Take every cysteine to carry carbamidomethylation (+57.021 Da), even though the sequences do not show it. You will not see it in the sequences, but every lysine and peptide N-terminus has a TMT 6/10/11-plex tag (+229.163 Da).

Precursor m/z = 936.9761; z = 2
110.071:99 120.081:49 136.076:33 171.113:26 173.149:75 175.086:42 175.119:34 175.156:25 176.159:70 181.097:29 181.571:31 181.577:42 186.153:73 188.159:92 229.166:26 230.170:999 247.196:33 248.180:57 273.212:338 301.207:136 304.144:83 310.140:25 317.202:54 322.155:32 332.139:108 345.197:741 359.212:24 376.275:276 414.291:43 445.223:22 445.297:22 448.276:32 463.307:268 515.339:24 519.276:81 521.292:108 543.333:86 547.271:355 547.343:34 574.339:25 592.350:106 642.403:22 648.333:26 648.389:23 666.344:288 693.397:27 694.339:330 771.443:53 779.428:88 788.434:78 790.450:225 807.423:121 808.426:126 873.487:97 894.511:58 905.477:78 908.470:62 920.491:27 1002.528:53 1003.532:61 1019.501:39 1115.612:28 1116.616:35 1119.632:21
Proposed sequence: DW[Oxidation]FIEM[Oxidation]PTESK
Match confidence: high, 90%
Next best: none close
Chemical formula: C79[13C]8H131N15[15N]2O26S | Precursor mass error: -0.2 ppm | Matched intensity: 66% | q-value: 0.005 | From protein: Microtubule-associated protein 2 (Map2, P20357) | Residues: 262-272 | Neutral mass: 1871.938 Da | Order not fixed by the main ion series: E5-M6
Explained peaks: y1 = 376.275, y2 = 463.307, y3 = 592.350, y4 = 693.397, y5 = 790.450, b1 = 345.197, b2 = 547.271, b3 = 694.339, b4 = 807.423, y2-H2O = 445.297, y3-H2O = 574.339, y6-CH4SO = 873.487, y7-CH4SO = 1002.528, y8-CH4SO = 1115.612, b6-CH4SO = 1019.501, a1 = 317.202, a2 = 519.276, a3 = 666.344, a4 = 779.428, immonium F = 120.081, cleaved tag = 230.170, b4 isotope = 808.426, y7-CH4SO isotope = 1003.532, y8-CH4SO isotope = 1116.616

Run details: Sample: Mus musculus. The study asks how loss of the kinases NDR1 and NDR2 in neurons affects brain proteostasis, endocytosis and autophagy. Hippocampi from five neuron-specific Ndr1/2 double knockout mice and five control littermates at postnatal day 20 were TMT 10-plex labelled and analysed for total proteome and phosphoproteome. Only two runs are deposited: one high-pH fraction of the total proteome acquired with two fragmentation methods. Experimental condition: strain: C57BL/6J background; material: hippocampus; time: postnatal day 20; extract: total proteome (phospho-enrichment flow-through), high-pH reversed-phase fraction; tmt mix: 5 control and 5 Ndr1/2 double knockout hippocampi; fraction: high-pH fraction 4. Proteolysis was carried out with trypsin. Fragmentation by HCD; spectra measured on Orbitrap Eclipse.